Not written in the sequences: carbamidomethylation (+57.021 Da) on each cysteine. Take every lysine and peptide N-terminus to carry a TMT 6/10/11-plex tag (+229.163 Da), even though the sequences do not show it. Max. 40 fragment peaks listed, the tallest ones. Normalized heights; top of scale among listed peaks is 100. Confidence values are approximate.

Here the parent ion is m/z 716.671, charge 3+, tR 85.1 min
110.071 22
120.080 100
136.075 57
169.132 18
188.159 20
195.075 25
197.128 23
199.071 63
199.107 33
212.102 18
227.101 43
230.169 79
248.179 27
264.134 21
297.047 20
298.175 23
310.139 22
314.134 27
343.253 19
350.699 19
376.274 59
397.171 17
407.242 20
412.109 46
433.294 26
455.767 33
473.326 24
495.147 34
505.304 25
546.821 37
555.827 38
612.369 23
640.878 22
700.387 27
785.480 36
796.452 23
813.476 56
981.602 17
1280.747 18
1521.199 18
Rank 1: RNEALPVTLGFQT[+79.9663]PES[+79.9663]
Assignment confidence: confident, 99%
Modified residues: phosphorylation on T13 and phosphorylation on S16
Elemental formula: C85[13C]4H145N22[15N]O34P2
Calculated monoisotopic mass: 2146.9904 Da
Matched intensity: 64%
Cleavages seen: 8 of 15
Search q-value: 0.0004
From protein: Cytoskeleton-associated protein 2-like (CKAP2L, Q8IYA6)
Location: 730-745
Taxon: Homo sapiens
Order taken from the database: R1-A4, F11-T13, P14-S16
Matched peaks: 120.080 = imm(F); 169.132 = internal-PV-CO; 197.128 = internal-PV; 199.107 = internal-PE-CO; 227.101 = internal-PE; 230.169 = tag ion; 297.047 = y2-H2O+; 298.175 = internal-PVT; 314.134 = y3-H3PO4+; 350.699 = b4++; 407.242 = b5++; 412.109 = y3+; 455.767 = b6++; 495.147 = y4-H3PO4+; 505.304 = b7++; 546.821 = b8-H2O++; 555.827 = b8++; 612.369 = b9++; 640.878 = b10++; 700.387 = b4+; 785.480 = a5+; 796.452 = b5-NH3+; 813.476 = b5+; 1280.747 = b10+

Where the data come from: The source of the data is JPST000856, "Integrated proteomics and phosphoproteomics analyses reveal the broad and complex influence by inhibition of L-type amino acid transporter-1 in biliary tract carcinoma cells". The biological material was derived from Homo sapiens. The sample: strain: KKU-213; material: biliary tract cancer cells; extract: IMAC phosphopeptide enrichment. The proteins underwent trypsin digestion. Instrument for these spectra: Q Exactive.